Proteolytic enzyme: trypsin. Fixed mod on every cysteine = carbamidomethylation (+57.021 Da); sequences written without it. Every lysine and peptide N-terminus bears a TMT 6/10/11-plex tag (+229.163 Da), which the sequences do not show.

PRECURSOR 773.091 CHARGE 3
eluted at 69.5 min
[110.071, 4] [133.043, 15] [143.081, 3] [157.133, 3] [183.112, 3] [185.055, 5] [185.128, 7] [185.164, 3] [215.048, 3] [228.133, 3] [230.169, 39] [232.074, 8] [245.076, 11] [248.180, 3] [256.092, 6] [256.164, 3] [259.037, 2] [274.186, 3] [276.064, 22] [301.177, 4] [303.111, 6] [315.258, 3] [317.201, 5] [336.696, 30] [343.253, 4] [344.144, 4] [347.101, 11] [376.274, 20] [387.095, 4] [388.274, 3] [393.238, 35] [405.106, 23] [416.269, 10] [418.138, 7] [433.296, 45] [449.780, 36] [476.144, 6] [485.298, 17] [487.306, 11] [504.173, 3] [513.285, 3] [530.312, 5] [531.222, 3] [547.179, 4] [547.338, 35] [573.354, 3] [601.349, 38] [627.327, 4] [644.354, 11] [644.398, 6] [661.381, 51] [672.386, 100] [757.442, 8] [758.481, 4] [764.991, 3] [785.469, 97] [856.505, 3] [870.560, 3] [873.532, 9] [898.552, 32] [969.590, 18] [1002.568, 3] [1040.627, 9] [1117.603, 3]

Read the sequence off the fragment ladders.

The uncharged mass of the precursor at m/z 773.091 (3+) is 2316.251 Da.

y series, C-terminal end first, starting from the mass of water plus a proton (19.018):
y1 376.274: +357.256 = K(+229.16)
y2 433.296: +57.022 = G
y3 547.338: +114.042 = N
y4 661.381: +114.043 = N
y6 873.532: +212.151 = perhaps L/I + V (order unknown)
y7 1002.568: +129.036 = E
y8 1117.603: +115.035 = D
Spacing between the final y ion and MH+: 1199.66 = a gap (residues unknown)

Beginning at a proton (1.007), read the b ions from the N-terminus:
b1 317.201: +316.194 = S with the terminal +229.16
b2 416.269: +99.068 = V
b3 487.306: +71.037 = A
b4 601.349: +114.043 = N
b5 672.386: +71.037 = A
b6 785.469: +113.083 = L/I
b7 898.552: +113.083 = L/I
b8 969.590: +71.038 = A
b9 1040.627: +71.037 = A

Joining the ladders at b 1040.627 and y 1117.603: 160.04 = C(+57.02)

Sequence with mass gaps: SVANALLAACDE[212.151 Da]NNGK. Mass does not tell L from I, so L stands for either.

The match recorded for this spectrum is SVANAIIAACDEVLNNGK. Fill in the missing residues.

212.151 Da is VL, whose residues add up to 212.152.
Peptide mass: 2316.251 Da (calculated).

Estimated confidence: 99%
Ions assigned: 376.274: y1+, 433.296: y2+, 547.338: y3+, 661.381: y4+, 873.532: y6+, 1002.568: y7+, 1117.603: y8+, 317.201: b1+, 416.269: b2+, 487.306: b3+, 601.349: b4+, 672.386: b5+, 785.469: b6+, 898.552: b7+, 969.590: b8+, 1040.627: b9+, 530.312: y3-NH3+, 644.354: y4-NH3+, 757.442: y5-NH3+, 856.505: y6-NH3+, 388.274: a2+, 573.354: a4+, 870.560: a7+, 143.081: internal-AA, 157.133: internal-AI-CO, 185.128: internal-AI, 228.133: internal-LN, 232.074: internal-AC, 245.076: internal-DE, 256.164: internal-IAA, 276.064: internal-CD, 303.111: internal-AAC, 344.144: internal-DEV, 347.101: internal-ACD, 387.095: internal-CDE-H2O, 405.106: internal-CDE, 418.138: internal-AACD, 476.144: internal-ACDE, 504.173: internal-CDEV, 133.043: imm C(cam), 230.169: tag ion